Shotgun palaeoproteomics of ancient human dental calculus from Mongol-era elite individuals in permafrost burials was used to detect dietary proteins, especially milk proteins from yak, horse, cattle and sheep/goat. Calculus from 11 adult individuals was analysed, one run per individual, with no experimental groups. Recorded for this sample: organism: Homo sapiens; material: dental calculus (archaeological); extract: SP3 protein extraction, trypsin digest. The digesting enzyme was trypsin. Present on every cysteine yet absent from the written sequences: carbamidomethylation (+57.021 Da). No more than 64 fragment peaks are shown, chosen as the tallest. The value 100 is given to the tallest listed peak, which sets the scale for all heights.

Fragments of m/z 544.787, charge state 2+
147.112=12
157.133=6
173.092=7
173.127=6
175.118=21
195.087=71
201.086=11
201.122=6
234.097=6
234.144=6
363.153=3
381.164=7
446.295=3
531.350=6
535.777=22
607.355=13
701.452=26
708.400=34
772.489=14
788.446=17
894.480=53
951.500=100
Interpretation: HGWTYGVLR
ID confidence: 70%
Other contenders: HGWTYGVIR (prob. 25%)
The sequence fits with Ile and with Leu.
Neutral mass: 1087.559 Da
Peak annotations, assuming the first:
175.118	y1
195.087	b2
363.153	b3-H2O
381.164	b3
535.777	p-H2O^2
607.355	y5
708.400	y6
894.480	y7
951.500	y8